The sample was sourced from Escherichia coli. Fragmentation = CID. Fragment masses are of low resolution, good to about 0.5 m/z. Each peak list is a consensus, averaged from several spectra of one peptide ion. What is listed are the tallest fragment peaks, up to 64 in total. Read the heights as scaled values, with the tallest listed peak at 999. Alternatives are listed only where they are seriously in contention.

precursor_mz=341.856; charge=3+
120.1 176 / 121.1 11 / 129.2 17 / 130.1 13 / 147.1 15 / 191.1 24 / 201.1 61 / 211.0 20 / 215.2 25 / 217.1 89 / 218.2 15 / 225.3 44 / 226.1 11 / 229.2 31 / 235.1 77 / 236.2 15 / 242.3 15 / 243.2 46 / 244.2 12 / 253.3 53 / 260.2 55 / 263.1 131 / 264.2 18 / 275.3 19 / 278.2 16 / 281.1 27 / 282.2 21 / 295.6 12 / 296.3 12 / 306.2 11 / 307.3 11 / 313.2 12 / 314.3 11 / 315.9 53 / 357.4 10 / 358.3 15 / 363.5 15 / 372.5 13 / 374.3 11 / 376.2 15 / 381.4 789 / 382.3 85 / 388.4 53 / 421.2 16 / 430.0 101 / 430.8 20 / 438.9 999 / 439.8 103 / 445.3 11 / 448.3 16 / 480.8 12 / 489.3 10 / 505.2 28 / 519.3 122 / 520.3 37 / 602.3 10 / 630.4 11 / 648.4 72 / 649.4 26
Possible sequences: {"FDLEMLKK": "confident"}
PTMs: none
Molecular formula: C47H78N10O13S
Share of listed intensity explained: 72%
Backbone bonds with an ion: 5 of 7
Protein: Protein HdeD (hdeD, P0AET5)
Stretches of unproven order: L6-K8
Peak annotations:
y7++: 438.9
y6++: 381.4
imm(F): 120.1
b2: 263.1
y4: 519.3
y5+++: 217.1
a2: 235.1
y5: 648.4
y4++: 260.2
y3: 388.4
b4++: 253.3
y4 isotope: 520.3
b4: 505.2
y5 isotope: 649.4